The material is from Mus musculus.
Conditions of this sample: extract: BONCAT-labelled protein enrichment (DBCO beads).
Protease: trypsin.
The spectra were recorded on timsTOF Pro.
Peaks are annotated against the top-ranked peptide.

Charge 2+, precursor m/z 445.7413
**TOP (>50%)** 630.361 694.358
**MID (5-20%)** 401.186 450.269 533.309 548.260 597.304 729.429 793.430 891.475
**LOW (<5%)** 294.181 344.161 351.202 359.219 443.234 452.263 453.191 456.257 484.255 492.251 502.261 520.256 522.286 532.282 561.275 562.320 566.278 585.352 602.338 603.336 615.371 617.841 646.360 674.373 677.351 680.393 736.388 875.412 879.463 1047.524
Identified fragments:
  351.20 y3
  450.27 y4
  694.36 y6
  793.43 y7
  294.18 b3
  597.30 b6
  533.31 y5-CH4SO
  630.36 y6-CH4SO
  729.43 y7-CH4SO
  344.16 int. VPM[Oxidation]
  401.19 int. PM[Oxidation]VG
  443.23 int. VPM[Oxidation]V
Peptide call: PVPM[Oxidation]VGFK
Confidence: fairly high
Formula: C42H67N9O10S | Theoretical neutral mass: 889.4732 Da | Bond coverage: 6 of 7 | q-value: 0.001 | Taxon: Mus musculus | Measured neutral mass: 889.468 Da | Specificity: one end was not made by the enzyme | Stretches of unproven order: F7-K8